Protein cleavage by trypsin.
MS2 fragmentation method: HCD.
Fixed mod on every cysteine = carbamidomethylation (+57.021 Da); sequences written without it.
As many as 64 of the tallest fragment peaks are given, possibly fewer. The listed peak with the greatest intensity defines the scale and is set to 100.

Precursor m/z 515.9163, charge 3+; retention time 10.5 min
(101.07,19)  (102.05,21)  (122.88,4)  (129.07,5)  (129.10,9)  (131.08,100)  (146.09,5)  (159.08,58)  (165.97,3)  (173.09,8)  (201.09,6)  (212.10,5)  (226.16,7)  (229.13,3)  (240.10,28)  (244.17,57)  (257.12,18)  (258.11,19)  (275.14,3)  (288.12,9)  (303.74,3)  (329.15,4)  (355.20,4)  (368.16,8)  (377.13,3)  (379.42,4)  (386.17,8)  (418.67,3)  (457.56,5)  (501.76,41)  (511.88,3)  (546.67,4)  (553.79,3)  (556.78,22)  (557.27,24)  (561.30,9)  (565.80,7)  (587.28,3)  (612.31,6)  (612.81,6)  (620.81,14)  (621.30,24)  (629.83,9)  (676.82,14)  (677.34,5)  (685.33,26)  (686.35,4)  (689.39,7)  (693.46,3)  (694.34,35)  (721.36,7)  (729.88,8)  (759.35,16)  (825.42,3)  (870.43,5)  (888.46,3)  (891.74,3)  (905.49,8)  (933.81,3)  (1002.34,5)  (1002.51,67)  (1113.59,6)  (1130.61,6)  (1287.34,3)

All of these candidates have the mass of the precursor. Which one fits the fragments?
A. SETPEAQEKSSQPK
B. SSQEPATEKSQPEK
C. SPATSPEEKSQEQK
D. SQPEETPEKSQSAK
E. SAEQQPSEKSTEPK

SAEQQPSEKSTEPK, labeled E. b and y ions that find a matching peak: 3 for A, 2 for B, 0 for C, 0 for D and 9 for E.

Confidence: firm, 99%
Peaks accounted for:
244.17 y2 +PK
561.30 y5 +STE
689.39 y6 +K
1002.51 y9 +PSE
501.76 y9++
694.34 y12++ +EQQ
159.08 b2 +SA
288.12 b3 +E
587.28 b11++
129.10 y1-H2O
226.16 y2-H2O
355.20 y3-H2O
556.78 y10-H2O++
557.27 y10-NH3++
620.81 y11-H2O++
621.30 y11-NH3++
685.33 y12-H2O++
721.36 y13-NH3++
131.08 a2
173.09 internal AE-CO
201.09 internal AE
229.13 internal QQ-CO
240.10 internal EQ-H2O
257.12 internal QQ
258.11 internal EQ
368.16 internal EQQ-H2O
386.17 internal EQQ
101.07 Imm-Q
102.05 Imm-E